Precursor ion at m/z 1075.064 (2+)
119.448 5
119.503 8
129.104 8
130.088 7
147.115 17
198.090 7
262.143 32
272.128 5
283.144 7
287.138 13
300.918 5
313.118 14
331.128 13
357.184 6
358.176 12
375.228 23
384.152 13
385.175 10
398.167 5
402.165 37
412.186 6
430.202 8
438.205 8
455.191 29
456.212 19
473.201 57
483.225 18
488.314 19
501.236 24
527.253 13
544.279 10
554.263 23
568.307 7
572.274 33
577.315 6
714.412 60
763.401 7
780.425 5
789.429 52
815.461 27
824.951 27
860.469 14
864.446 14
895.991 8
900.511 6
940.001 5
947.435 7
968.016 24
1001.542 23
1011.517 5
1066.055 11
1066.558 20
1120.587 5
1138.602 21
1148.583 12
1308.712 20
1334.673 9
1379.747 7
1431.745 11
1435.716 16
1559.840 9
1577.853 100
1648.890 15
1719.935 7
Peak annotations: 129.104 y1-H2O, 130.088 y1-NH3, 147.115 y1, 262.143 y2, 272.128 b3, 287.138 int. GSAA, 331.128 int. DGSA, 375.228 y3, 412.186 b5-H2O, 430.202 b5, 483.225 b6-H2O, 488.314 y4, 501.236 b6, 544.279 a7, 554.263 b7-H2O, 568.307 int. PELLD, 572.274 b7, 577.315 int. PTAGLH, 714.412 y6, 780.425 y14-H2O 2+, 789.429 y14 2+, 815.461 y7, 824.951 y15 2+, 860.469 y16 2+, 895.991 y17 2+, 968.016 y19 2+, 1001.542 y8, 1011.517 b12, 1066.055 parent-H2O 2+, 1066.558 parent-NH3 2+, 1120.587 y9-H2O, 1138.602 y9, 1148.583 b13, 1308.712 y11, 1334.673 b14, 1379.747 y12, 1435.716 b15, 1559.840 y14-H2O, 1577.853 y14, 1648.890 y15, 1719.935 y16
Rank 1: VDGSAAAPTAGLHWTPELLDK, very high
Modified residues: none; Calculated mass: 2148.0851 Da; Bond coverage: 16 of 20; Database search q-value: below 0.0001; Observed mass: 2148.113 Da; Residues whose order the peaks leave open: V1-D2, P8-T9, G11-L12, P16-E17

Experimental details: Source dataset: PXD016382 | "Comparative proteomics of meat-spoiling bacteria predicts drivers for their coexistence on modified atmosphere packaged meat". Experimental condition: material: bacterial cells; medium: meat simulation medium; time: exponential growth phase. Proteolytic enzyme: trypsin. Fragmentation was carried out by HCD, with Q Exactive HF-X as the instrument.